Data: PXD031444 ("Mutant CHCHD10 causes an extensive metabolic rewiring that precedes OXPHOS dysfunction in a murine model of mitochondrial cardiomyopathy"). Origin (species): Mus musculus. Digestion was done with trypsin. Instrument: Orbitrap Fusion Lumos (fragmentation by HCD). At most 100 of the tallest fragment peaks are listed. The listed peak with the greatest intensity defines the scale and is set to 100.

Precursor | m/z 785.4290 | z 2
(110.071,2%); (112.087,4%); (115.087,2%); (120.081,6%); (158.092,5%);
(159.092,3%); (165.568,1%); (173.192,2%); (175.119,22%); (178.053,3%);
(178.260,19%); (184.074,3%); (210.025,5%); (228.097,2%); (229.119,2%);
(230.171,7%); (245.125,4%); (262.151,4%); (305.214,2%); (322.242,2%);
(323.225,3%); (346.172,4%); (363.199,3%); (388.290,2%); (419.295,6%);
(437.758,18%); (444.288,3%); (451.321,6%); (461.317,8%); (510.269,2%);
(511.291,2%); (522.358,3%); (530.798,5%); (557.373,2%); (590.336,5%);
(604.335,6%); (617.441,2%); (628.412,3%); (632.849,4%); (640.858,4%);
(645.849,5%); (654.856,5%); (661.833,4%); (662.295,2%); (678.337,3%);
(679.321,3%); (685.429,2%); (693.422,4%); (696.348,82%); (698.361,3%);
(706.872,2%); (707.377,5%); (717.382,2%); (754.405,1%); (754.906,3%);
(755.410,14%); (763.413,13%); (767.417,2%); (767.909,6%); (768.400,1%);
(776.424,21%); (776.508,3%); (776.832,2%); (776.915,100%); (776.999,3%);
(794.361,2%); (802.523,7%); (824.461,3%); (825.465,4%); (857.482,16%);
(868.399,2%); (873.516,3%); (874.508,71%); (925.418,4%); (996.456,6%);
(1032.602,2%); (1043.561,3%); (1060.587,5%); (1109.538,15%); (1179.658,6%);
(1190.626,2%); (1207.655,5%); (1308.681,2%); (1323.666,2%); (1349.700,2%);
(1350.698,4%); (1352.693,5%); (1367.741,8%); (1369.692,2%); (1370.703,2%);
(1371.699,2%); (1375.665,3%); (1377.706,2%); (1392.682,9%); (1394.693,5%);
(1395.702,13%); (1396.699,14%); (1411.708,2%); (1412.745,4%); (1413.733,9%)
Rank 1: [+304.2071]-RLAGGDWFTSR (almost certain, 99%)
Molecular formula: C64[13C]7H109N19[15N]2O19
Mass error: +3.2 ppm
Intensity explained: 63%
Protein match: Serine/threonine-protein phosphatase 2A 65 kDa regulatory subunit A alpha isoform (Ppp2r1a, Q76MZ3)
Location: 134-144
Stretches of unproven order: G5-D6
Annotated peaks: immonium R-NH3 at 112.087, immonium F at 120.081, y1-NH3 at 158.092, immonium W at 159.092, y1 at 175.119, y2-NH3 at 245.125, y2 at 262.151, intact tag at 305.214, y3-NH3 at 346.172, y3 at 363.199, b6++ at 437.758, b1 at 461.317, y4 at 510.269, b7++ at 530.798, b2-NH3 at 557.373, b8++ at 604.335, a3 at 617.441, b3-NH3 at 628.412, b9-H2O++ at 645.849, b9++ at 654.856, y5-H2O at 678.337, y5-NH3 at 679.321, b4-NH3 at 685.429, y5 at 696.348, precursor-H2O++ at 776.424, precursor-NH3++ at 776.915, b6-NH3 at 857.482, y7 at 868.399, b6 at 874.508, y8 at 925.418, y9 at 996.456, b7-NH3 at 1043.561, b7 at 1060.587, y10 at 1109.538, a8 at 1179.658, b8-NH3 at 1190.626, b8 at 1207.655